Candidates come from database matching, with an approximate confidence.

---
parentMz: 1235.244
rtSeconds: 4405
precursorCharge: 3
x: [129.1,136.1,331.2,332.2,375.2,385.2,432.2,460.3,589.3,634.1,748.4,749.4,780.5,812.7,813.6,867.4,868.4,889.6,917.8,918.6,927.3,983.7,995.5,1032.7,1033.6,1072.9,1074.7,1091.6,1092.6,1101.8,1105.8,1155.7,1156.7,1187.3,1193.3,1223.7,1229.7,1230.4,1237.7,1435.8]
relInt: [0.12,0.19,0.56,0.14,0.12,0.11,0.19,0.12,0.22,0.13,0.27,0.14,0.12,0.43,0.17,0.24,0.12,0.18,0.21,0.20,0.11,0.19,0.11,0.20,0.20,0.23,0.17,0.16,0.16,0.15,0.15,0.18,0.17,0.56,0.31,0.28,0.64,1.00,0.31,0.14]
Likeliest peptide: N[Deamidated]GSFWRPPPLNPYLHGMSEEQETEAFVEEPSK - 35%
Measured neutral mass: 3702.710 Da
Fragment matches:
* 129.1 = y1-18
* 136.1 = imm Y
* 331.2 = y3
* 375.2 = b6(2+)
* 460.3 = y4
* 589.3 = y5
* 889.6 = b15(2+)
* 917.8 = b16(2+)
* 983.7 = b17(2+)
* 1032.7 = y18(2+)
* 1091.6 = b19(2+)

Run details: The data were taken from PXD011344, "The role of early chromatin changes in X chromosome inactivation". organism=Mus musculus. Experimental condition: strain: TX1072 female embryonic stem cell line or derived clone; material: embryonic stem cell nuclear extract; extract: anti-FLAG immunoprecipitation, on-bead digest. enzyme=trypsin. Spectra from Orbitrap Fusion, fragmentation method HCD. Fragment m/z values are accurate only to about 0.5.